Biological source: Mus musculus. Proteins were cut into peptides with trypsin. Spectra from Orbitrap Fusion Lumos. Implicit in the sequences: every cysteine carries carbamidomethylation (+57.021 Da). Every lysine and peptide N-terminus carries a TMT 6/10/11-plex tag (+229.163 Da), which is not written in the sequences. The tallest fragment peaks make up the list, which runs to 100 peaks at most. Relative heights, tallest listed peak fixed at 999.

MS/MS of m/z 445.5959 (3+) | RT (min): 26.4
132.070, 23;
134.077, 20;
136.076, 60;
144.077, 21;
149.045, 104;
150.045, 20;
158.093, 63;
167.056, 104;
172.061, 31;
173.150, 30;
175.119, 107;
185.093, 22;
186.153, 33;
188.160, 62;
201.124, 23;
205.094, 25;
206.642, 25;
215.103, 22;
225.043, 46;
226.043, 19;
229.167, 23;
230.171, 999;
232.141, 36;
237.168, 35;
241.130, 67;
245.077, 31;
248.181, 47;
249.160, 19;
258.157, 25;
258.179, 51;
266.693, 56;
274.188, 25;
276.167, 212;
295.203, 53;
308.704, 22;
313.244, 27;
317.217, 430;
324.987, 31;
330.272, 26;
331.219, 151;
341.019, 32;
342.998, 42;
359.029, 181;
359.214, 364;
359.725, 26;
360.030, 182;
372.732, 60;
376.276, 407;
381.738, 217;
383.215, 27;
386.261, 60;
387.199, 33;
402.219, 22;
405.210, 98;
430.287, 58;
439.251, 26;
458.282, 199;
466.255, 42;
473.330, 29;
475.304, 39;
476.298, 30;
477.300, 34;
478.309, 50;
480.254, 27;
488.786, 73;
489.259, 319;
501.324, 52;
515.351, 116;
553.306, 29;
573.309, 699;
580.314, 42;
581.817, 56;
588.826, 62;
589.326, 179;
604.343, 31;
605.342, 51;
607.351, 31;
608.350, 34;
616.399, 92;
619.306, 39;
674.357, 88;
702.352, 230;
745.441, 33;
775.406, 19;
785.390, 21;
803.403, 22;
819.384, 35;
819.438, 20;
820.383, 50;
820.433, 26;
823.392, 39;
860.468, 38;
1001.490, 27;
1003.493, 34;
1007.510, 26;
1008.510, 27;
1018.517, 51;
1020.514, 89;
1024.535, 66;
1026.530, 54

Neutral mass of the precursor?
1333.766 Da, the result of (m/z minus 1.00728) times 3.

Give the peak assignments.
{"215.10": "VD internal", "230.17": "cleaved tag", "245.08": "DE internal", "258.16": "TR internal", "258.18": "y2-NH3++", "266.69": "y2++", "308.70": "y3-NH3++", "317.22": "y3++", "331.22": "a1", "359.21": "b1", "372.73": "y4-H2O++", "376.28": "y1", "381.74": "y4++", "387.20": "ETR internal", "430.29": "a2", "439.25": "y5++", "458.28": "b2", "480.25": "b6++", "488.79": "y6++", "515.35": "y2-NH3", "573.31": "b3", "616.40": "y3-NH3", "674.36": "a4", "702.35": "b4", "745.44": "y4-NH3", "775.41": "a5", "785.39": "b5-H2O", "803.40": "b5", "860.47": "y5-NH3"}

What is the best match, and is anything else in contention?
EVDETRK - 0.99